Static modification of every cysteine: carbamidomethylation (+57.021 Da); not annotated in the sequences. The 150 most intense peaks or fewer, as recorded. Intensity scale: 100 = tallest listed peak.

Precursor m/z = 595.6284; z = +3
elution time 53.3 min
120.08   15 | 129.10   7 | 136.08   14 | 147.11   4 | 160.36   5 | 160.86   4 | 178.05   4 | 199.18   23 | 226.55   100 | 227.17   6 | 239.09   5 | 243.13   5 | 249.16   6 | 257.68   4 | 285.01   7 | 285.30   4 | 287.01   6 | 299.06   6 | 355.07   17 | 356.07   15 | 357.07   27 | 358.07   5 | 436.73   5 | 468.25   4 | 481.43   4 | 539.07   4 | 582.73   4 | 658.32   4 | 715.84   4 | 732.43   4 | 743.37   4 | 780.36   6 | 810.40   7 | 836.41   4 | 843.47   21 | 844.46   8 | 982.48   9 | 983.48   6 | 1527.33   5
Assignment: LLEDGFQTAGKEFSDK - 0.90
Mods: none
Bond coverage: 4 of 15
Measured neutral mass: 1783.863 Da
Fragment assignments: 147.11 = y1, 810.40 = y7, 982.48 = y9, 227.17 = b2, 129.10 = y1-18, 199.18 = a2, 120.08 = imm F, 983.48 = y9 M+1

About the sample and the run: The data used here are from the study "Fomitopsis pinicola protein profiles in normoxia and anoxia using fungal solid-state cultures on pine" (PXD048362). Species: Fomitopsis pinicola. Protease used: trypsin. Spectrometer: Orbitrap Exploris 480.